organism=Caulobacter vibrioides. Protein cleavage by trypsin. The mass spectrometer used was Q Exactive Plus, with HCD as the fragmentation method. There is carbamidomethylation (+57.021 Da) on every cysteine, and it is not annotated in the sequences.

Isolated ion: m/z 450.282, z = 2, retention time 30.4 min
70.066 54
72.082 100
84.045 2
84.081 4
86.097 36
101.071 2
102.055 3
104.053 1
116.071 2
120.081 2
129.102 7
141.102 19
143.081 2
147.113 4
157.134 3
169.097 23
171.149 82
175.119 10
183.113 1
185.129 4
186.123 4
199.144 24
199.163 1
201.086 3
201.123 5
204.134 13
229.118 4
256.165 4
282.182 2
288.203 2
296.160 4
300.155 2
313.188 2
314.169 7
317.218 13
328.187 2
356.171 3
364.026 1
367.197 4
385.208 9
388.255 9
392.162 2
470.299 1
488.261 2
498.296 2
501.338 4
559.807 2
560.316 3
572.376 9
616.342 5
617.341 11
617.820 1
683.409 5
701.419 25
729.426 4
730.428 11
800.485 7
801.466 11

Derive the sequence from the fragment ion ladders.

For precursor m/z 450.282 and charge 2+: neutral mass 898.549 Da.

The y-ion series, read from the C-terminus, with a start of 19.018 (water plus a proton):
y1 147.113: +128.095 = K
y2 204.134: +57.021 = G
y3 317.218: +113.084 = L/I
y4 388.255: +71.037 = A
y5 501.338: +113.083 = L/I
y6 572.376: +71.038 = A
y7 701.419: +129.043 = E
y8 800.485: +99.066 = V
The last y ion falls 99.07 short of MH+, which corresponds to V

The b series goes from the N-terminus, and its starting value is a proton (1.007):
b2 199.144: +198.137 = a mass that would fit V + V
b3 328.187: +129.043 = E

The match is the peptide VVEALALGK. Its calculated mass is 898.549 Da. The ladders do not distinguish L from I.

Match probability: 99%
Interpreted peaks: [(147.113, "y1 +K"), (204.134, "y2 +G"), (317.218, "y3 +L"), (388.255, "y4 +A"), (501.338, "y5 +L"), (572.376, "y6 +A"), (701.419, "y7 +E"), (800.485, "y8 +V"), (199.144, "b2 +VV"), (328.187, "b3 +E"), (129.102, "y1-H2O"), (186.123, "y2-H2O"), (683.409, "y7-H2O"), (171.149, "a2"), (157.134, "internal AL-CO"), (185.129, "internal AL"), (201.086, "internal EA"), (201.123, "internal VE-CO"), (229.118, "internal VE"), (256.165, "internal ALA"), (296.160, "internal EAL-H2O"), (300.155, "internal VEA"), (314.169, "internal EAL"), (385.208, "internal EALA"), (72.082, "imm(V)"), (84.045, "imm(E-H2O)"), (84.081, "imm(K-NH3)"), (86.097, "imm(L/I)"), (102.055, "imm(E)")]